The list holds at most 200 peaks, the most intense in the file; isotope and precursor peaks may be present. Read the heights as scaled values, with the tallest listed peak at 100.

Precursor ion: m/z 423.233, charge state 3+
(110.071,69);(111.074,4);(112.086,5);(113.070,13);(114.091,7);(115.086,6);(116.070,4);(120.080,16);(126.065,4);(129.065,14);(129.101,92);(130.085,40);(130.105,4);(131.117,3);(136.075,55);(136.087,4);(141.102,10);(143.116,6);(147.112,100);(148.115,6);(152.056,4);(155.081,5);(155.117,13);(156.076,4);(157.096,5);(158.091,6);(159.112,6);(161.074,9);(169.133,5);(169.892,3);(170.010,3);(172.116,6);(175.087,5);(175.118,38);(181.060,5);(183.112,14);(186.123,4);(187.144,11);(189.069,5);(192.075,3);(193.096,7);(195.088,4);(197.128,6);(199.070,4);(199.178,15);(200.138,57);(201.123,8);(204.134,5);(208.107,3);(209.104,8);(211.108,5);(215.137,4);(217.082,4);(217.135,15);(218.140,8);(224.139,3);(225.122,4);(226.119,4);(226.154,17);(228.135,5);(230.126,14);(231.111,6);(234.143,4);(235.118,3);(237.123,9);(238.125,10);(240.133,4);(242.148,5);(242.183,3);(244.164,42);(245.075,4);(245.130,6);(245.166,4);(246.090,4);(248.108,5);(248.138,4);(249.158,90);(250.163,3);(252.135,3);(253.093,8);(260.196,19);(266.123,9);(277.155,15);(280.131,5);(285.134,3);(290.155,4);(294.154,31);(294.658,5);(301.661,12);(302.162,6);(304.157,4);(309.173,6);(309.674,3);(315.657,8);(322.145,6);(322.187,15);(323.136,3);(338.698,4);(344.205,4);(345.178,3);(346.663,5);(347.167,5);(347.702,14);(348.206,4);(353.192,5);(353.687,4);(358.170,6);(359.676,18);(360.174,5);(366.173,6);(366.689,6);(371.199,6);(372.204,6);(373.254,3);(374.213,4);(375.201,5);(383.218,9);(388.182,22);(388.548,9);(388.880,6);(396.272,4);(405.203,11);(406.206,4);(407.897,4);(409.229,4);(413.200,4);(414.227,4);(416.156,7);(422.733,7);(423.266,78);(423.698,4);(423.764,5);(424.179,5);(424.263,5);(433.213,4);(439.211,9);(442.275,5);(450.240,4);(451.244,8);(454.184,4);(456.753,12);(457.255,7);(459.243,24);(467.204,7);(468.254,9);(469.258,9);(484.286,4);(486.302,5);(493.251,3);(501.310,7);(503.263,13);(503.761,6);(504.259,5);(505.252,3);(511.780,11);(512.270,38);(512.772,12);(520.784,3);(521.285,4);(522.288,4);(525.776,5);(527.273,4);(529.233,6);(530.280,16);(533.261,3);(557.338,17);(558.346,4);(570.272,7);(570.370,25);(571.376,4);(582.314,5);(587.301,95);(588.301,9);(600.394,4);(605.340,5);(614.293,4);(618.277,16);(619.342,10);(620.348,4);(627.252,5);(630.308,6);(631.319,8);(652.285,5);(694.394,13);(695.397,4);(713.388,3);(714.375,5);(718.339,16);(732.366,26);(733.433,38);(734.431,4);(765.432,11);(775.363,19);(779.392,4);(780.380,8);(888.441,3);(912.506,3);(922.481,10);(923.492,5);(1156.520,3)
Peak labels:
mz,ion
147.112,y1
129.101,y1-H2O
110.071,Imm-H
200.138,a2
244.164,y2
130.085,y1-NH3
512.270,y9-NH3++
557.338,y5
226.154,y2-H2O
120.080,Imm-F
347.702,y6++
503.263,b4
694.394,y6
512.772,y9-NH3++ isotope
456.753,y8++
765.432,y7
383.218,y7++
457.255,y8++ isotope
148.115,y1 isotope
486.302,y4
211.108,b2-NH3
228.135,b2
347.167,internal QFA
695.397,y6 isotope
348.206,y6++ isotope
111.074,Imm-H isotope
558.346,y5 isotope
245.166,y2 isotope
521.285,y9++ isotope
130.105,y1-H2O isotope
520.784,y9++
912.506,y8
Best hit: NIQFAHANKPK
Est. probability: 0.99
Other possibilities: -
Mods: none; Chemical formula: C57H90N18O15; Backbone bonds with an ion: 8 of 10; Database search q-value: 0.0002; From protein: Elongin-A (ELOA, Q14241); Position in protein: 647-657; Observed mass: 1266.677 Da; Order taken from the database: N1-I2, N8-K9
Probably co-isolated: AGMGAHFR [z=2] - b2 129.065, y1 175.118, y2 322.187, y3 459.243, y4 530.280, y5 587.301, y6 718.339, y7 775.363

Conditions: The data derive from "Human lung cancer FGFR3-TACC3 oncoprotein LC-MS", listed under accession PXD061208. The sample comes from Homo sapiens. Sample details: strain: A549; material: cell lysate immunoprecipitate; extract: anti-FLAG immunoprecipitation. Enzyme: trypsin. Instrument: Orbitrap Exploris 480 (fragmentation by HCD).